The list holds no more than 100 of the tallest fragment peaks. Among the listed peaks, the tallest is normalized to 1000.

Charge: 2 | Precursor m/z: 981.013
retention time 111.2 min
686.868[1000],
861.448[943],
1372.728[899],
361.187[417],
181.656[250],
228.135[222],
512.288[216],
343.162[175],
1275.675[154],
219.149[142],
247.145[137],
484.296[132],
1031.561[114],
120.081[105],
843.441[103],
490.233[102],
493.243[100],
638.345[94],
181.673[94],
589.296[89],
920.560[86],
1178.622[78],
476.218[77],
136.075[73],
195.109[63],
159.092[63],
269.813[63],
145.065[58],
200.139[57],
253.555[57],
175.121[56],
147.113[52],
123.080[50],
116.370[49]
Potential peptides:
1. VFNLDPPFGIPATVW(+31.99)QK (confidence 0.85)
Theoretical neutral mass: 1960.0094 Da
Bond coverage: 9 of 16
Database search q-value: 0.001
Protein: Putative succinate-semialdehyde dehydrogenase [NADP(+)] 2 (gabD2, P9WNX7)
Residues: 486-502
Measured neutral mass: 1960.011 Da
Fragment annotation: imm. F (120.081), y1 (147.113), imm. W (159.092), NL-CO internal (200.139), a2 (219.149), NL internal (228.135), b2 (247.145), NLD internal (343.162), b3 (361.187), y3-NH3 (476.218), FNLD internal (490.233), y3 (493.243), PPFGI internal (512.288), b5 (589.296), y11++ (638.345), y12++ (686.868), y7-H2O (843.441), y7 (861.448), y9 (1031.561), y10 (1178.622), y11 (1275.675), y12 (1372.728)

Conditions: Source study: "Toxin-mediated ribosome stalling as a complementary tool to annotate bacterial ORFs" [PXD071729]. Species: Mycobacterium tuberculosis H37Rv. Proteolysis: trypsin. Note that the instrument was Orbitrap Eclipse.